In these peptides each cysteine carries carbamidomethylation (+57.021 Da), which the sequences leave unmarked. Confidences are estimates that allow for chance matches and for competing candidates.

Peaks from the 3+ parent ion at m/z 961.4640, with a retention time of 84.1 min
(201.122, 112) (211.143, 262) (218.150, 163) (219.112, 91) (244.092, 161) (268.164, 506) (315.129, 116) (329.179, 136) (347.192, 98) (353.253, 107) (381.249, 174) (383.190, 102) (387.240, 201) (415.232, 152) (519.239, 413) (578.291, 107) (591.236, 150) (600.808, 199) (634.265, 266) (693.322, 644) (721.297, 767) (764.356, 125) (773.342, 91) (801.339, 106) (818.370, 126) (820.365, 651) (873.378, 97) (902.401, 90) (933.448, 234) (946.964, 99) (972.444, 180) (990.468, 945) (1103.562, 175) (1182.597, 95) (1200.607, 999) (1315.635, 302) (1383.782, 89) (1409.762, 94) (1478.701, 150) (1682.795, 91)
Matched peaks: 218.150 y2 | 347.192 y3 | 519.239 y5 | 634.265 y6 | 721.297 y7 | 820.365 y8 | 933.448 y9 | 1103.562 y11 | 600.808 y12²⁺ | 1315.635 y13 | 1478.701 y14 | 946.964 y18²⁺ | 219.112 b2 | 591.236 b5 | 818.370 b8 | 201.122 y2-NH3 | 329.179 y3-H2O | 801.339 b8-NH3 | 972.444 b10-H2O | 211.143 internal PL | 244.092 internal EN | 268.164 internal PLG | 315.129 internal NEA | 381.249 internal PLGL | 383.190 internal DPLG | 415.232 internal PLGF | 693.322 internal PLGFYD
Peptide: AFENEAGVTAPLGFYDPLGLVSDGDEAK
Match probability: 0.99
Backbone bonds with an ion: 15 of 27 | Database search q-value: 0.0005 | Termini: one end was not made by the enzyme | Stretches of unproven order: A1-F2, E3-E5, A6-V8, T9-A10, P11-F14, L18-G19, G24-D25, A27-K28

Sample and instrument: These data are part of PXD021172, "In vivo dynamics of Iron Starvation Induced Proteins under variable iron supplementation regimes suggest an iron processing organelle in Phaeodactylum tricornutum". This one is from Phaeodactylum tricornutum. Recorded for this sample: material: cells. Protease used: trypsin. Data were collected on Q Exactive Plus.